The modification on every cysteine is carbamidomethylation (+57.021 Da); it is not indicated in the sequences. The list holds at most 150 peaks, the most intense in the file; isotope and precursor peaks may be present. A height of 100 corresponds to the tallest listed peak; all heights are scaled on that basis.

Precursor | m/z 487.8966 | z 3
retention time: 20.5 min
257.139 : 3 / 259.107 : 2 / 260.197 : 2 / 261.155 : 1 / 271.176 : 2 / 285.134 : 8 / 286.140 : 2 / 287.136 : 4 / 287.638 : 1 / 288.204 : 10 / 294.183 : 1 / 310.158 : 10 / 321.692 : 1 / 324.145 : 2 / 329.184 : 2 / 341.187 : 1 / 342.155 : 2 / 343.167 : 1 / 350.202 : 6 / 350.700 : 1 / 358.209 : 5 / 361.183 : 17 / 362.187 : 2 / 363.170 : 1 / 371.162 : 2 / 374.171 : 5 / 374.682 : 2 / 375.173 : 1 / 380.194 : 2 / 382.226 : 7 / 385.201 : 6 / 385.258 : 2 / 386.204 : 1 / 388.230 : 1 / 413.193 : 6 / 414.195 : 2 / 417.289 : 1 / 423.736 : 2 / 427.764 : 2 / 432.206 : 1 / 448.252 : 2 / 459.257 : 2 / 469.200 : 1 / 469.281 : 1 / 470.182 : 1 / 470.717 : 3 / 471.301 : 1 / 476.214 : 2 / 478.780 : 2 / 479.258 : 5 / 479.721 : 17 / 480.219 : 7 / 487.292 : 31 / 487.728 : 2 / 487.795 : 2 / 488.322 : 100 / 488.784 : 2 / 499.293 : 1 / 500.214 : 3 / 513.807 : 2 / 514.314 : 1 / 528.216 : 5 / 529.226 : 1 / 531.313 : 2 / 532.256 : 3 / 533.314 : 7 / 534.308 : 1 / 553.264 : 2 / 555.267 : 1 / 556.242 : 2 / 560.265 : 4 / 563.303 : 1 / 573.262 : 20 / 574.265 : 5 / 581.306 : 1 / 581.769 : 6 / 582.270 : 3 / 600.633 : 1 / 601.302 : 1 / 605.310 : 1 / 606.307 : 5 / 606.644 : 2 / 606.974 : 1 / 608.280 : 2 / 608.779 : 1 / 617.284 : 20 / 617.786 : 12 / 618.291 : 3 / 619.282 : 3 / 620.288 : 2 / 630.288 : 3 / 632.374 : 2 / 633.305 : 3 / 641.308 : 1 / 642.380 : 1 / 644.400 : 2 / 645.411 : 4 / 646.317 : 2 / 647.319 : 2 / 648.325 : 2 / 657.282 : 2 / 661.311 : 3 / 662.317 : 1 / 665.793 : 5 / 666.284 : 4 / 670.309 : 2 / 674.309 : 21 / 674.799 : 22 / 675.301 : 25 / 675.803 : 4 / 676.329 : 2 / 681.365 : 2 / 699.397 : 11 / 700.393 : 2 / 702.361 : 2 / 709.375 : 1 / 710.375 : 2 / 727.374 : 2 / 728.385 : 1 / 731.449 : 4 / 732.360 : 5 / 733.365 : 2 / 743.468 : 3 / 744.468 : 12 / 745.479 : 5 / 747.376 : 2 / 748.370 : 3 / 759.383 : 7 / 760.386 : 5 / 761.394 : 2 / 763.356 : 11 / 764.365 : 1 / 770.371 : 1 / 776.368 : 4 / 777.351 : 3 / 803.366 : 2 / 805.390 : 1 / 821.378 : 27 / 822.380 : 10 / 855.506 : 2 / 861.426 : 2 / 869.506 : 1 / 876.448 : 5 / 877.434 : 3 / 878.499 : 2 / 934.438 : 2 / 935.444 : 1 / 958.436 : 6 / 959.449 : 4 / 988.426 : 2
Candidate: LDAGFHFTPDEGR
ID confidence: confident, 99%
Molecular formula: C65H92N18O21
Share of listed intensity explained: 38%
Bond coverage: 10 of 12
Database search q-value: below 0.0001
Precursor neutral mass: 1460.668 Da
Peak labels: 287.136 is y5++, 287.638 is y5++ isotope, 342.155 is internal GFH, 361.183 is y3, 362.187 is y3 isotope, 413.193 is internal AGFH, 414.195 is internal AGFH isotope, 470.717 is y8-H2O++, 476.214 is y4, 479.721 is y8++, 480.219 is y8++ isotope, 553.264 is y9++, 556.242 is y5-NH3, 573.262 is y5, 574.265 is y5 isotope, 581.769 is y10++, 582.270 is y10++ isotope, 608.280 is y11-H2O++, 608.779 is y11-H2O++ isotope, 617.284 is y11++, 617.786 is y11++ isotope, 618.291 is y11++ 2nd isotope, 641.308 is b6, 657.282 is y6-NH3, 665.793 is y12-H2O++, 666.284 is y12-NH3++, 674.309 is y6, 674.799 is y12++, 675.301 is y12++ isotope, 675.803 is y12++ 2nd isotope, 770.371 is b7-H2O, 803.366 is y7-H2O, 821.378 is y7, 822.380 is y7 isotope, 958.436 is y8
Another precursor seems to contribute: VEHLTFICTPNK/3 at m/z 486.92, with 261.155 is y2, 358.209 is y3, 459.257 is y4, 479.258 is b4, 619.282 is y5, 727.374 is b6

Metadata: The material is from Myxococcus xanthus. Sample conditions: material: cells; treatment: biotin 100 µM and cephalexin 35 µg/ml; time: 4 h; medium: 1% CTT liquid medium; extract: streptavidin enrichment of biotinylated proteins, on-bead tryptic digest. enzyme=trypsin. Mass spectrometer Orbitrap Exploris 480, fragmentation HCD.